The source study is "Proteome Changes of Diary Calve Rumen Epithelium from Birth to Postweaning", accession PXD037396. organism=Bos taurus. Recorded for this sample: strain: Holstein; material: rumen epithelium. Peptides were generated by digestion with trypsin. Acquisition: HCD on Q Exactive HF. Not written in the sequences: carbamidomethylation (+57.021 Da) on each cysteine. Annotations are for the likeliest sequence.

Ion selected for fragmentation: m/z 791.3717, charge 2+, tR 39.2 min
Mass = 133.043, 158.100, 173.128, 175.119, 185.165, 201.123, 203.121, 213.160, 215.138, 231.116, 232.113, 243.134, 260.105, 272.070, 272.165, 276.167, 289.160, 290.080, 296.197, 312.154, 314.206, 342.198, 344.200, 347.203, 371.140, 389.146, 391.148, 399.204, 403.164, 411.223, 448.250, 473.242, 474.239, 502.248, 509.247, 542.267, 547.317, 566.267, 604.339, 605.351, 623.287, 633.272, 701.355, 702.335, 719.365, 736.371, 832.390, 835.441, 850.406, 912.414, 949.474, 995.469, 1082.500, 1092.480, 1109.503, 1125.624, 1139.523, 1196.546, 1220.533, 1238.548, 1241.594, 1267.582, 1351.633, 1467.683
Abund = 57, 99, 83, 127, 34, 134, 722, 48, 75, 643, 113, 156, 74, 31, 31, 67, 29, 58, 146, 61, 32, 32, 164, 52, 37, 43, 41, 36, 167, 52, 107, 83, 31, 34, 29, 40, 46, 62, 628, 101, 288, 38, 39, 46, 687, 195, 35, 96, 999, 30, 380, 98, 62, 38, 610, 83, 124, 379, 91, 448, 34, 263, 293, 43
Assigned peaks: 175.119 is y1+ +R | 276.167 is y2+ +T | 347.203 is y3+ +A | 448.250 is y4+ +T | 547.317 is y5+ +V | 604.339 is y6+ +G | 719.365 is y7+ +N(+0.98) | 850.406 is y8+ +M | 949.474 is y9+ +V | 1109.503 is y10+ +C | 1238.548 is y11+ +E | 1351.633 is y12+ +L | 231.116 is b2+ +MV | 344.200 is b3+ +L | 473.242 is b4+ +E | 633.272 is b5+ +C | 701.355 is y7-H2O+ | 702.335 is y7-NH3+ | 832.390 is y8-H2O+ | 1092.480 is y10-NH3+ | 1220.533 is y11-H2O+ | 203.121 is a2+ | 173.128 is internal VT-CO | 185.165 is internal VL-CO | 201.123 is internal VT | 213.160 is internal VL | 215.138 is internal LE-CO | 232.113 is internal CV-CO | 243.134 is internal LE | 260.105 is internal CV | 272.070 is internal EC-H2O | 290.080 is internal EC | 371.140 is internal ECV-H2O | 389.146 is internal ECV | 391.148 is internal CVM | 403.164 is internal LEC | 133.043 is imm. C(cam)
Interpretation: MVLECVMN(+0.98)GVTATR
Estimated confidence: high
Close rivals: -
Chemical formula: C64H112N18O22S3 | Monoisotopic mass: 1580.7361 Da | Matched intensity: 75% | Cleavages seen: 12 of 13 | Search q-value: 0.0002 | Species: Bos taurus | Precursor neutral mass: 1580.729 Da